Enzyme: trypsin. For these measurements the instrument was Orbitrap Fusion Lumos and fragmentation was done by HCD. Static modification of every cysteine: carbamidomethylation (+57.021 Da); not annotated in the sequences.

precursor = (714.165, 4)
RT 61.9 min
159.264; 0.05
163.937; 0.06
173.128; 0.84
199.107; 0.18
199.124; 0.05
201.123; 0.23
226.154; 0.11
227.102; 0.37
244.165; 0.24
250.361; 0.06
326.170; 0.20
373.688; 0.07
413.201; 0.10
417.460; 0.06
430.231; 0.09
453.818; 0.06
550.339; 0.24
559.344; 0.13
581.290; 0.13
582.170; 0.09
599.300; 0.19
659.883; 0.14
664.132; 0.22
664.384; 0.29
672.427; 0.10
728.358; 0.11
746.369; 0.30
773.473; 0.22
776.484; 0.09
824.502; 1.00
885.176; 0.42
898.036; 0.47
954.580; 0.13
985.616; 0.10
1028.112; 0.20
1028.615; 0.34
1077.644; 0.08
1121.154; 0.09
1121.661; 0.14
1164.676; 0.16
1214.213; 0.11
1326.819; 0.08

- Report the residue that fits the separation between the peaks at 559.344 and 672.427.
  With a residue mass of 113.084, leucine or isoleucine (L/I) matches the gap of 113.083.

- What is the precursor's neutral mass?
  With 1.00728 as the proton mass, (m/z − 1.00728) × 4 = 2852.631 Da.

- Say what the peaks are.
  244.165: y2 +PK
559.344: y5 +TLT
672.427: y6 +I
773.473: y7 +T
985.616: y9 +VL
824.502: y15^2+
898.036: y16^2+ +F
954.580: y17^2+ +I
1028.112: y18^2+ +F
1077.644: y19^2+ +V
1121.154: y20^2+ +S
1164.676: y21^2+ +S
1214.213: y22^2+ +V
885.176: y24^3+ +PE
664.132: y24^4+
201.123: b2 +TV
226.154: y2-H2O
173.128: a2
199.107: internal-TP
227.102: internal-PE
326.170: internal-VPE
413.201: internal-PEVS
599.300: internal-PEVSSV
664.384: y24^4+ 13C
1028.615: y18^2+ 13C
1121.661: y20^2+ 13C

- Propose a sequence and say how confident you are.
  TVPEVSSVFIFPPKPKDVLTITLTPK, 0.99